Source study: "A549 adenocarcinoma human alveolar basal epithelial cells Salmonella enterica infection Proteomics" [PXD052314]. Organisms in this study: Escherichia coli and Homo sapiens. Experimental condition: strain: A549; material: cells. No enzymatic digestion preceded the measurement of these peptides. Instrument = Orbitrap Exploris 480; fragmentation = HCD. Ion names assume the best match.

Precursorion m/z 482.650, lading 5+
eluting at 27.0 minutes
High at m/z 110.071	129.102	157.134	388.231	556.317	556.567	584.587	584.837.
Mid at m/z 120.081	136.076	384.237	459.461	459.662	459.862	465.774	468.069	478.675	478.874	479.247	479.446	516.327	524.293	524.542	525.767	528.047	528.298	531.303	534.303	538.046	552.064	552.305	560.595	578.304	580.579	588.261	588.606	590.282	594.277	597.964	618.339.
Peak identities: 110.071: imm(H), 120.081: imm(F), 136.076: imm(Y), 384.237: b3, 388.231: y3, 465.774: y8^2, 479.247: prec-NH3^5, 479.446: prec-NH3^5 M+1, 516.327: y4, 525.767: b9^2, 531.303: b4, 534.303: y9^2, 560.595: b14^3, 590.282: b10^2, 594.277: b15^3, 597.964: y15^3, 618.339: b5
Sequence: RLNFSHGTHEYHAETIKNVR
Certainty: 99%
Elemental formula: C105H161N35O31 | Protein match: Pyruvate kinase PKM (PKM, P14618) | Position in protein: 73-92 | Species: Homo sapiens | Stretches of unproven order: R1-N3, H6-H9, A13-E14, N18-R20